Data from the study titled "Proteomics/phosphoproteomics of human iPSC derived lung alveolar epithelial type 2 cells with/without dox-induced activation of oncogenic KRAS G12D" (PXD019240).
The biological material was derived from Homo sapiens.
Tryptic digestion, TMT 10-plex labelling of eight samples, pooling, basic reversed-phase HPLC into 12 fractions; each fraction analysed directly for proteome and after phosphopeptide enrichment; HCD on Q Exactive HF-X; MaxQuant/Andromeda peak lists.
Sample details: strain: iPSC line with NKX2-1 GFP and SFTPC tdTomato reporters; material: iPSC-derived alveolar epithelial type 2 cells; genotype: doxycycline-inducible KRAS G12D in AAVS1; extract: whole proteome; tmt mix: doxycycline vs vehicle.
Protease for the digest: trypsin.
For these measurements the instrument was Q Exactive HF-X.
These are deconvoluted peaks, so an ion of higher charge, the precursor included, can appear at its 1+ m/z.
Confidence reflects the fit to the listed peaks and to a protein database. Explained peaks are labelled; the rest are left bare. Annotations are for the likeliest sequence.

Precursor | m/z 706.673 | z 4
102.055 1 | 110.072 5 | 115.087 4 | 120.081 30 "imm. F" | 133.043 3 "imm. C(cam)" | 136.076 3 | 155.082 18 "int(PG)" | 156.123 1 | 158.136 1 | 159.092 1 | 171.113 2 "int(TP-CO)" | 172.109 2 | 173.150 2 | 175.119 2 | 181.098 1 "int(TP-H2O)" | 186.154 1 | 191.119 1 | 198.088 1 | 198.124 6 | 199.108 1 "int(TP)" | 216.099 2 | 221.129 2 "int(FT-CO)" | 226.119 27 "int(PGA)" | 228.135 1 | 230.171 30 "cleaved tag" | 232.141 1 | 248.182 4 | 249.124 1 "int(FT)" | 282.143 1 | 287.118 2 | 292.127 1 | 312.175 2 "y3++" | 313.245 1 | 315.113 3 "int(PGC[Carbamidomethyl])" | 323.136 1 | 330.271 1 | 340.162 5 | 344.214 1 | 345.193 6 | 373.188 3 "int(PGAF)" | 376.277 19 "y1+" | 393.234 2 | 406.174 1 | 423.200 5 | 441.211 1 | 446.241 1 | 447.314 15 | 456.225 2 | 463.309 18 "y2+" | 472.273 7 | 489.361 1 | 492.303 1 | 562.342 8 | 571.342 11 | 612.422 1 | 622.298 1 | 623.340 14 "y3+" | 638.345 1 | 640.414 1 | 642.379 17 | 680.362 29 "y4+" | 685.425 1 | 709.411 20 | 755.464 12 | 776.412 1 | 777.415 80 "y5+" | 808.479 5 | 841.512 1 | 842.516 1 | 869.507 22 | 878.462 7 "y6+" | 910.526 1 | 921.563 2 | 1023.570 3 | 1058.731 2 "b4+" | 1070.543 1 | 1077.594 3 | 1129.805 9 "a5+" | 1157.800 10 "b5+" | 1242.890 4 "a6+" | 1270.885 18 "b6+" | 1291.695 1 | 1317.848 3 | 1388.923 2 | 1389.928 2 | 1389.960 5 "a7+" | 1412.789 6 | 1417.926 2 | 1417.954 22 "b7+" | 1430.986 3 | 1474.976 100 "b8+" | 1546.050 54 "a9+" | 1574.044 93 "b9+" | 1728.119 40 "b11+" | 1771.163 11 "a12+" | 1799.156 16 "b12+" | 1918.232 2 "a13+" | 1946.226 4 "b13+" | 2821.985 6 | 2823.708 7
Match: [TMT6plex]-GK[TMT6plex]K[TMT6plex]GVLFGVPGAFTPGC[Carbamidomethyl]SK[TMT6plex] (99%)
Backbone bonds with an ion: 14 of 18
From protein: Peroxiredoxin-5, mitochondrial (PRDX5, P30044)
Protein's organism: Homo sapiens
Residues whose order the peaks leave open: G1-G4, P10-G11